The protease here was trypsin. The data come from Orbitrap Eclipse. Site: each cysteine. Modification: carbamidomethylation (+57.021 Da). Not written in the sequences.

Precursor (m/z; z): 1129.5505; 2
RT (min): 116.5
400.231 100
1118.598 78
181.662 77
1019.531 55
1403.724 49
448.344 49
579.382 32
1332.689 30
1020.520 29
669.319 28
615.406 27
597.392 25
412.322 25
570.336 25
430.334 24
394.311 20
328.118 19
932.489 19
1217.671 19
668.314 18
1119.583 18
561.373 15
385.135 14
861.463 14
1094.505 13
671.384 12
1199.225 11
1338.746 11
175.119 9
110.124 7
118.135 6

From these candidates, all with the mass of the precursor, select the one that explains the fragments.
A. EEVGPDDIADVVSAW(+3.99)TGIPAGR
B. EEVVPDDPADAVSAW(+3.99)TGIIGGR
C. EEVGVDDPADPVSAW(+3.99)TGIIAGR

Answer: A

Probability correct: 0.90
Labelled peaks:
* 175.119 = y1
* 385.135 = int GPDD
* 400.231 = y4
* 570.336 = y6
* 671.384 = y7
* 861.463 = y8
* 932.489 = y9
* 1019.531 = y10
* 1118.598 = y11
* 1217.671 = y12
* 1332.689 = y13
* 1403.724 = y14